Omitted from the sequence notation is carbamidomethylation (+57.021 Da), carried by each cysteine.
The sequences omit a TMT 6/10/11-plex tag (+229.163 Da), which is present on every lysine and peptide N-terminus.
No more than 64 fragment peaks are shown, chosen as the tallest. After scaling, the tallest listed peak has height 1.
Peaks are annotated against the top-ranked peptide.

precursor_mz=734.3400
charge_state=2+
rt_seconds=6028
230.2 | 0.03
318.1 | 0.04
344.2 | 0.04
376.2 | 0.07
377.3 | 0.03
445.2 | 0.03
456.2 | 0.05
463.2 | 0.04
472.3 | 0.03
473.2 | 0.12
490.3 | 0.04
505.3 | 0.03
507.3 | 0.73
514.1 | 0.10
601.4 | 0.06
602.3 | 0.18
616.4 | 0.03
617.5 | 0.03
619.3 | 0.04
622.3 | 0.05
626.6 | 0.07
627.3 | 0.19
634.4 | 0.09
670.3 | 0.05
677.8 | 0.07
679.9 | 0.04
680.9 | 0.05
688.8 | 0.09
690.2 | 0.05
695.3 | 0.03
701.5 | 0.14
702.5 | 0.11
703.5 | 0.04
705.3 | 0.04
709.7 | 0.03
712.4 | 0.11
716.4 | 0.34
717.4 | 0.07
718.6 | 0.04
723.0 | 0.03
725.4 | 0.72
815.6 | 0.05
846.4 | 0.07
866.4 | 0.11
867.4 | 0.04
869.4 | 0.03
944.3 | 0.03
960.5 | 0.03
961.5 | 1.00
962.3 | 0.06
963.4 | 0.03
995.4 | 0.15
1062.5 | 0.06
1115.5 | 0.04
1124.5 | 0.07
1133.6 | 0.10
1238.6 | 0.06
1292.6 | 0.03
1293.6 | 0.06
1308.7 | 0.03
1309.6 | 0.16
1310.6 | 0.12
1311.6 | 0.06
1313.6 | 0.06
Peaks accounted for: y(4)+ = 507.3; y(5)+ = 622.3; y(7)+ = 866.4; y(8)+ = 995.4; y(9)+ = 1124.5; b(1)+ = 344.2; b(2)+ = 473.2; b(3)+ = 602.3; b(5)+ = 846.4; b(6)+ = 961.5; b(7)+ = 1062.5; b(8)+ = 1133.6; b(9)+ = 1293.6; y(2)-NH3+ = 318.1; y(4)-NH3+ = 490.3; b(2)-NH3+ = 456.2; b(4)-NH3+ = 716.4; b(8)-H2O+ = 1115.5; a(2)+ = 445.2; a(4)+ = 705.3; p-H2O++ = 725.4; y(7)+ M+1 = 867.4; b(6)+ M+1 = 962.3
Suggested sequence: NEEMLDTACR (prob. 0.99)
PTMs: only the fixed ones
Molecular formula: C55[13C]4H99N16[15N]O22S2
Precursor error: -2.9 ppm
Measured neutral mass: 1466.665 Da
Cleavage: one end was not made by the enzyme

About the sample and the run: Species: Rattus norvegicus. Sample conditions: strain: Han Wistar (RjHan:WI); time: 12 weeks on diet; diet: CDAA and CSAA animals mixed in one TMT plex. The digestion used trypsin. Which instrument and fragmentation? Orbitrap Fusion Lumos and CID. Low-resolution MS/MS; allow 0.5 m/z on fragment masses.